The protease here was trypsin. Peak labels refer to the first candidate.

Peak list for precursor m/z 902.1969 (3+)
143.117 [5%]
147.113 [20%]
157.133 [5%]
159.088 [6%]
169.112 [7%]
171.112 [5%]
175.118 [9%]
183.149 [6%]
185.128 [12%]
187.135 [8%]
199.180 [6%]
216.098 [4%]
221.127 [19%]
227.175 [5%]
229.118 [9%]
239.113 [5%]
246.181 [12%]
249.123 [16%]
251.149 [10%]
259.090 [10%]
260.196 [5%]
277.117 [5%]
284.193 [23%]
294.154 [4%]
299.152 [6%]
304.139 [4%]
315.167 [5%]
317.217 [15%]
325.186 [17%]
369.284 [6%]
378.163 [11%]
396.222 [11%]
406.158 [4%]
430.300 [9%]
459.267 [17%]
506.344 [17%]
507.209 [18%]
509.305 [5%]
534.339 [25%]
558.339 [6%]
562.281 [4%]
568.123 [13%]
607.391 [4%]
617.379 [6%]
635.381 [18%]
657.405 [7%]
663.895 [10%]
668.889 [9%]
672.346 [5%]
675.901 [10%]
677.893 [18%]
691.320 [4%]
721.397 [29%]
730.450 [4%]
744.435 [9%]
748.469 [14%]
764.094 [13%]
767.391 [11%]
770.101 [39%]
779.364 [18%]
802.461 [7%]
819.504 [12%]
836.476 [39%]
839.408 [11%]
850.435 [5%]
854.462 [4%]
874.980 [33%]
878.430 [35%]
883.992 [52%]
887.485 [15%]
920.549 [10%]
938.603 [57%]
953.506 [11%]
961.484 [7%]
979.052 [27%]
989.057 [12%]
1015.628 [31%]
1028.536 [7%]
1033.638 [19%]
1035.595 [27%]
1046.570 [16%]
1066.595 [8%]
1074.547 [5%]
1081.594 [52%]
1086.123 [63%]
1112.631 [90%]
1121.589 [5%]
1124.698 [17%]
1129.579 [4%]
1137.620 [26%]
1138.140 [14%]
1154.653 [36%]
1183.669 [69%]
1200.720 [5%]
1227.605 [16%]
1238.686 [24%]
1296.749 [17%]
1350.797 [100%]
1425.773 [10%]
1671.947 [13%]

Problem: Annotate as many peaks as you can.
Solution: 147.11 y1; 246.18 y2; 317.22 y3; 430.30 y4; 938.60 y9; 1124.70 y11; 1350.80 y13; 675.90 y13(2+); 744.44 y14(2+); 1671.95 y16; 836.48 y16(2+); 979.05 y19(2+); 1035.60 y20(2+); 1086.12 y21(2+); 1154.65 y22(2+); 171.11 b2; 284.19 b3; 534.34 b5; 635.38 b6; 748.47 b7; 819.50 b8; 920.55 b9; 1033.64 b10; 677.89 b13(2+); 883.99 b17(2+); 989.06 b19(2+); 1081.59 b21(2+); 1138.14 b22(2+); 617.38 b6-H2O; 730.45 b7-H2O; 1015.63 b10-H2O; 668.89 b13-H2O(2+); 874.98 b17-H2O(2+); 143.12 a2; 506.34 a5; 607.39 a6; 157.13 internal LA-CO; 185.13 internal LA; 199.18 internal LL-CO; 227.18 internal LL; 239.11 internal HT; 251.15 internal LH; 325.19 internal PIN; 396.22 internal PINA; 509.31 internal PINAL

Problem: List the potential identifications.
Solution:
* IGLLHTLATLPSHPESVPINALLAVK [99%]

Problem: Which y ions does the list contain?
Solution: y1, y2, y3, y4, y9, y11, y13, y14, y16, y19, y20, y21 and y22.

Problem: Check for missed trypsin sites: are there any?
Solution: Missed cleavages: none.

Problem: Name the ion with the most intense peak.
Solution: m/z: 1350.797 | Ion: y13 | Description: the last 13 residues (PESVPINALLAVK), charge 1+

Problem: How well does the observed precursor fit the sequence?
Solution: Error +0.1 ppm vs. calculated m/z 902.1969.